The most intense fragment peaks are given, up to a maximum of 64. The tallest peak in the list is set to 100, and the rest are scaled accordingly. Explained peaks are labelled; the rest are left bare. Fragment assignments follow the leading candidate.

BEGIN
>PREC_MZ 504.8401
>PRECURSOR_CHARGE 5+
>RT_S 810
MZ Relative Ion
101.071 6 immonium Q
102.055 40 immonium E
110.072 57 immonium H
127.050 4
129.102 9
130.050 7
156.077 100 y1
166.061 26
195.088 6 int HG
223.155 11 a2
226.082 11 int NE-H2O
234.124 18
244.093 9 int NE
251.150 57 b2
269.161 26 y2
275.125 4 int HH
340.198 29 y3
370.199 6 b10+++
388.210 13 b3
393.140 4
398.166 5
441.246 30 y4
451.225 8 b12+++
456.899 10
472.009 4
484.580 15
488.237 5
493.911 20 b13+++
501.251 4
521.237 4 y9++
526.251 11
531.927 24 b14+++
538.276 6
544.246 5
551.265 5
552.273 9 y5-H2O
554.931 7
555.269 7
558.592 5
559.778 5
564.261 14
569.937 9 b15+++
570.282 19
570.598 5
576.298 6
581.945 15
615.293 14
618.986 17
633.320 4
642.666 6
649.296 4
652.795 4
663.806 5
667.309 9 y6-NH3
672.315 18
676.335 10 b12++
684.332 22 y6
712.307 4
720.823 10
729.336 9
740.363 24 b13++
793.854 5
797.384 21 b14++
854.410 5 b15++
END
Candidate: IHHGPSHSRVNEQNNENETALH
Match confidence: 0.99
PTMs: none | Elemental formula: C103H158N38O37 | Monoisotopic mass: 2519.1650 Da | Error: -0.4 ppm | Share of listed intensity explained: 64% | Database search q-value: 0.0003 | Source protein: Ankyrin repeat and sterile alpha motif domain-containing protein 1B (ANKS1B, Q7Z6G8) | Measured neutral mass: 2519.164 Da

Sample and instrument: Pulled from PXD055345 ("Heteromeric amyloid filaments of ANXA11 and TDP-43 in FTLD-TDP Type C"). Sampled organism(s): Homo sapiens. Sample conditions: material: prefrontal cortex, sarkosyl-insoluble filament extract; clinical group: FTLD-TDP type C; extract: sarkosyl-insoluble, chymotrypsin digest; fraction: 1. The sample was digested using chymotrypsin. Which instrument and fragmentation? Q Exactive Plus and HCD.